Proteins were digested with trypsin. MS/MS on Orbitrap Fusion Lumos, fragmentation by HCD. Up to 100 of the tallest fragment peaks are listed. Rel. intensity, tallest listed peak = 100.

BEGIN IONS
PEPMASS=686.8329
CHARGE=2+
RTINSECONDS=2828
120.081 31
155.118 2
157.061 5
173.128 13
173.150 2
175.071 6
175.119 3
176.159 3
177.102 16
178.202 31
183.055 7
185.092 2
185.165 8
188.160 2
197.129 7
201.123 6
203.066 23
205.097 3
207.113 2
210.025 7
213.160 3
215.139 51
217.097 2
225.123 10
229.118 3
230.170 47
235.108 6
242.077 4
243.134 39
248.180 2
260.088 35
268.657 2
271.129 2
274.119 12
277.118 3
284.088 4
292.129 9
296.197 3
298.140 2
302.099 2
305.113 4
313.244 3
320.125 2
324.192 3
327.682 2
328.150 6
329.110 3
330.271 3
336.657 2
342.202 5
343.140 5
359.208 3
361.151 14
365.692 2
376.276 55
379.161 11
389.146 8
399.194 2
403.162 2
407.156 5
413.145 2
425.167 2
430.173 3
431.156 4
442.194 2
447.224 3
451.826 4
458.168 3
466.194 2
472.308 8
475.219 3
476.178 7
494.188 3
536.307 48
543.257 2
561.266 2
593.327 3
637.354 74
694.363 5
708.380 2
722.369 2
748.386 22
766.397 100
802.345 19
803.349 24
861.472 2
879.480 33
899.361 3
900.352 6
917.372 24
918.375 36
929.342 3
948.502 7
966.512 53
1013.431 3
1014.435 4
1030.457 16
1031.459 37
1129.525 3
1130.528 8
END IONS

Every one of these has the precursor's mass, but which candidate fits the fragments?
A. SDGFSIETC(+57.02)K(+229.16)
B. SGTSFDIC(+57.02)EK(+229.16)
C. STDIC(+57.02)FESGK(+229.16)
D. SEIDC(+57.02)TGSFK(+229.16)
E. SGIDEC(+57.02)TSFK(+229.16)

SDGFSIETC(+57.02)K(+229.16), option A. Tally of matched b and y ions: 10 for A, 1 for B, 1 for C, 1 for D and 1 for E.

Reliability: 0.99
Explained peaks: 120.081 [immonium F] | 173.128 [int. SI-CO] | 175.071 [a(2)] | 177.102 [int. GF-CO] | 201.123 [int. SI] | 203.066 [b(2)] | 205.097 [int. GF] | 207.113 [int. FS-CO] | 215.139 [int. IE-CO] | 217.097 [int. FS-H2O] | 225.123 [int. IE-H2O] | 230.170 [tag ion] | 235.108 [int. FS] | 242.077 [b(3)-H2O] | 243.134 [int. IE] | 260.088 [b(3)] | 274.119 [int. GFS-H2O] | 292.129 [int. GFS] | 320.125 [int. DGF] | 376.276 [y(1)] | 379.161 [a(4)] | 389.146 [b(4)-H2O] | 407.156 [b(4)] | 466.194 [a(5)] | 476.178 [b(5)-H2O] | 494.188 [b(5)] | 536.307 [y(2)] | 637.354 [y(3)] | 748.386 [y(4)-H2O] | 766.397 [y(4)] | 861.472 [y(5)-H2O] | 879.480 [y(5)] | 948.502 [y(6)-H2O] | 966.512 [y(6)]